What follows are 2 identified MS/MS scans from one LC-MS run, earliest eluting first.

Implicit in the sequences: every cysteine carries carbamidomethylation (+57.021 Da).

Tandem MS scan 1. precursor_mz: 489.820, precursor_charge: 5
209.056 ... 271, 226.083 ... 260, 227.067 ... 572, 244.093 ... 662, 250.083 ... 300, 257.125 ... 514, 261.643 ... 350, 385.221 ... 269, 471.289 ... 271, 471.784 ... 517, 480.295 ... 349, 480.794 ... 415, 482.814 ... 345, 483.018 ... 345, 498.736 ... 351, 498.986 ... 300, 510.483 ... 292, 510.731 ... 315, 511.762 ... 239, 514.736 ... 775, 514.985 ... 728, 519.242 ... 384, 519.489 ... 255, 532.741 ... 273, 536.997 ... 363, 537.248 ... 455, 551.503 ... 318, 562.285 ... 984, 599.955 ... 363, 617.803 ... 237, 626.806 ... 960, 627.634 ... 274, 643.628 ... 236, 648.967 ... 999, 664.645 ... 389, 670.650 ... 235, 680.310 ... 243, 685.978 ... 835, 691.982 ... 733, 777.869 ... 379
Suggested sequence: DQGAEM[+15.9949]DKSSQETQRSEHKTH, 99%
Chemical formula: C95H153N33O41S
Matched intensity: 43%
Fragment assignments:
226.083 → b2-H2O
227.067 → b2-NH3
244.093 → b2
257.125 → y2
261.643 → y4^2
385.221 → y3
511.762 → y8^2
562.285 → y9^2
599.955 → y15^3
617.803 → y10-H2O^2
626.806 → y10^2
648.967 → y16^3
691.982 → y17^3
777.869 → y13^2

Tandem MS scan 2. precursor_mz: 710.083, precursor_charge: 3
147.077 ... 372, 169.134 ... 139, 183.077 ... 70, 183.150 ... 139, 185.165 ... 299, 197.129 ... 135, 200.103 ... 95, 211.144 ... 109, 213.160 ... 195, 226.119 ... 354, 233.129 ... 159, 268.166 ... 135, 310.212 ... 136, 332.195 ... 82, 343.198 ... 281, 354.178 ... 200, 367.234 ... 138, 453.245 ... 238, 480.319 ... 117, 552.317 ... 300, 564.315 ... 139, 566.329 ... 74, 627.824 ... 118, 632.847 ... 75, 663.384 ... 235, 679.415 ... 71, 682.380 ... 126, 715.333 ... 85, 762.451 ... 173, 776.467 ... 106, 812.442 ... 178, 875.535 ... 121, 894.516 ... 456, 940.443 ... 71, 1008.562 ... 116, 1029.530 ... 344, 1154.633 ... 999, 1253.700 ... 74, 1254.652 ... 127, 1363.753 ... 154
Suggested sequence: VLPIPQQVVPYPQRAVPVQ, 90%
Chemical formula: C100H162N26O25
Matched intensity: 70%
Fragment assignments:
147.077 → y1
169.134 → int VP-CO
183.150 → int LP-CO
185.165 → a2
197.129 → int VP
211.144 → int LP
213.160 → b2
226.119 → int PQ
268.166 → int AVP
310.212 → b3
343.198 → y3
354.178 → int PQQ
367.234 → int AVPV
453.245 → int PQQV
552.317 → int PQQVV
564.315 → int PIPQQ
663.384 → int PIPQQV
776.467 → b7
875.535 → b8
894.516 → y8
1154.633 → y10
1253.700 → y11

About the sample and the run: Sampled organism(s): Homo sapiens. Recorded for this sample: material: breast milk. These are HCD spectra.